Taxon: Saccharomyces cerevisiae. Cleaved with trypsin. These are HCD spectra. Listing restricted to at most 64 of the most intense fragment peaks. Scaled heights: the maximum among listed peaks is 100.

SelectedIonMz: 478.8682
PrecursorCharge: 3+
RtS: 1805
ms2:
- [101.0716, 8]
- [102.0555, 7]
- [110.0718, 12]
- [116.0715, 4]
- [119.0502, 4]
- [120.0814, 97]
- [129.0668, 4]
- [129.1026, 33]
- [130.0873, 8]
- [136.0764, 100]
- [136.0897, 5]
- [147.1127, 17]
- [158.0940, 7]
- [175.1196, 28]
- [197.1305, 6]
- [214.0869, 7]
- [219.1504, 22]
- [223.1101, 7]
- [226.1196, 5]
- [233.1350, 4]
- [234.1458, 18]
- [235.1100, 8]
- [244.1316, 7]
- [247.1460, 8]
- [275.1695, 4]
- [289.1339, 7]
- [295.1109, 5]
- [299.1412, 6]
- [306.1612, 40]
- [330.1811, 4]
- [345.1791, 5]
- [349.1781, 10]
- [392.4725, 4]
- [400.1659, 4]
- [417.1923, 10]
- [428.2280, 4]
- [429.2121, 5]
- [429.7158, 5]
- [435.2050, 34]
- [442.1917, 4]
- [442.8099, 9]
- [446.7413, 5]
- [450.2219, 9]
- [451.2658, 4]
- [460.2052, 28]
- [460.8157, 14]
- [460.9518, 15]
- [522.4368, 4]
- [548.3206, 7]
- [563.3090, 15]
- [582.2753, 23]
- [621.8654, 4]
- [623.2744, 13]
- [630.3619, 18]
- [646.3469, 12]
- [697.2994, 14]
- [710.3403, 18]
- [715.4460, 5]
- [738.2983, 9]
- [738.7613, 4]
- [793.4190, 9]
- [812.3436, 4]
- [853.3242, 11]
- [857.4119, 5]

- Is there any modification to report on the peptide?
  Modifications to report: none.

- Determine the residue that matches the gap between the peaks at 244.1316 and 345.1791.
  The spacing comes out at 101.0475. That corresponds to threonine (T), residue mass 101.0477.

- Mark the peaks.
  175.1196 -> y1 +R, 306.1612 -> y2 +M, 435.2050 -> y3 +E, 582.2753 -> y4 +F, 697.2994 -> y5 +D, 244.1316 -> b2 +KD, 345.1791 -> b3 +T, 460.2052 -> b4 +D, 623.2744 -> b5 +Y, 738.2983 -> b6 +D, 853.3242 -> b7 +D, 158.0940 -> y1-17, 289.1339 -> y2-17, 417.1923 -> y3-18, 226.1196 -> b2-18, 442.1917 -> b4-18, 102.0555 -> Imm-E, 120.0814 -> Imm-F, 136.0764 -> Imm-Y

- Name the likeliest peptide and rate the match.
  KDTDYDDFEMR, secure, 99%
Probably co-isolated: VFM[Oxidation]LTDSK, 2+, precursor 478.74. Ions: 147.1127 -> y1, 234.1458 -> y2, 247.1460 -> b2, 450.2219 -> y4, 563.3090 -> y5, 710.3403 -> y6, 857.4119 -> y7